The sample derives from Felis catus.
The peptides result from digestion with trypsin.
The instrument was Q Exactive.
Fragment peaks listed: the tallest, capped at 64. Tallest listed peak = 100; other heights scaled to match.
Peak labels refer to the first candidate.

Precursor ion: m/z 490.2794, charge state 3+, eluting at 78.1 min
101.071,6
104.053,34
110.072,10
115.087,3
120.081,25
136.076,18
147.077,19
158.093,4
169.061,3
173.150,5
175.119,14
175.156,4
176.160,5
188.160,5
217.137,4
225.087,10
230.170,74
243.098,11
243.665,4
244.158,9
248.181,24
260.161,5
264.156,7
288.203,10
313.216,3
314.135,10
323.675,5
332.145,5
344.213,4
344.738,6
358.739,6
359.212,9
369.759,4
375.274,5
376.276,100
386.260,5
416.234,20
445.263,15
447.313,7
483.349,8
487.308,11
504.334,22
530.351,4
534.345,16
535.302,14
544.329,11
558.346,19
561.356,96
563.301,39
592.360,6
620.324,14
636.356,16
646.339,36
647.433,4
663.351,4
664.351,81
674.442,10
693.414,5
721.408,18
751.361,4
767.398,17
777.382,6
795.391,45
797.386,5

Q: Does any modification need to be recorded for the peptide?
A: Yes, a TMT 6/10/11-plex tag on the N-terminus and a TMT 6/10/11-plex tag on K9.

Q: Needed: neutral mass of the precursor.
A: Computed: 1467.816 Da. Method: (m/z − 1.00728) × 3.

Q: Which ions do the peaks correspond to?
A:
y1 +K[TMT6plex]	376.28
y2 +Q	504.33
y3 +G	561.36
y4 +I	674.44
b1 +[TMT6plex]-E	359.21
b2 +G	416.23
b3 +F	563.30
b4 +T	664.35
b5 +M	795.39
y2-NH3	487.31
y2-NH3 2+	244.16
y3-NH3	544.33
b4-H2O	646.34
b5-H2O	777.38
a4	636.36
a5	767.40
imm Q	101.07
imm M	104.05
imm F	120.08
intact tag	230.17

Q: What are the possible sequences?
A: [TMT6plex]-EGFTMIGQK[TMT6plex] - firm

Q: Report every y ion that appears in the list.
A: y1, y2, y3 and y4.

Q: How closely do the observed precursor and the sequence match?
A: The calculated m/z comes out at 490.2793, for an error of +0.2 ppm.